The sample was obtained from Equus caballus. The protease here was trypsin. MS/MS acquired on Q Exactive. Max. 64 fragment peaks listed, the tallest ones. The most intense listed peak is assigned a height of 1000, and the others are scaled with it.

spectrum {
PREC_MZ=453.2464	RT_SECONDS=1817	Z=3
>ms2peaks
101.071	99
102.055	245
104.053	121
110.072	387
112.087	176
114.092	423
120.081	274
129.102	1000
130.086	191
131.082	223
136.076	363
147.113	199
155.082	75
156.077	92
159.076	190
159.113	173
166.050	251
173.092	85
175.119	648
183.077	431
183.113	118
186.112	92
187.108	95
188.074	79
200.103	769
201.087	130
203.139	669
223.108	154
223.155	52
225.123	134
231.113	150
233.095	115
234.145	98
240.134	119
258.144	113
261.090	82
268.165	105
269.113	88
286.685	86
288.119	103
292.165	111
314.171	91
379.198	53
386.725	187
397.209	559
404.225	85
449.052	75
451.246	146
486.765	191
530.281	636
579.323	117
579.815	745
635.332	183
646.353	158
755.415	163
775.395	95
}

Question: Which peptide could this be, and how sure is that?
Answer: AQVSAQ[Deamidated]AEQLRR (prob. 0.98)

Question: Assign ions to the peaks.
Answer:
* 200.10 = b2
* 579.82 = y10(2+)
* 175.12 = y1
* 530.28 = y9(2+)
* 183.08 = b2-17
* 102.06 = imm(E)
* 486.77 = y8(2+)
* 386.73 = y6(2+)
* 635.33 = y11-17(2+)
* 112.09 = imm(R-17)
* 755.42 = y6-17
* 451.25 = y7(2+)
* 240.13 = int VSA-18
* 258.14 = int VSA
* 288.12 = int SAQ[Deamidated]
* 101.07 = imm(Q)
* 286.69 = y4(2+)

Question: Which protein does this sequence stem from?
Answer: Apolipoprotein A-IV (APOA4, F6RZ27), residues 147 to 158.

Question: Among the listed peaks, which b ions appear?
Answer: b2.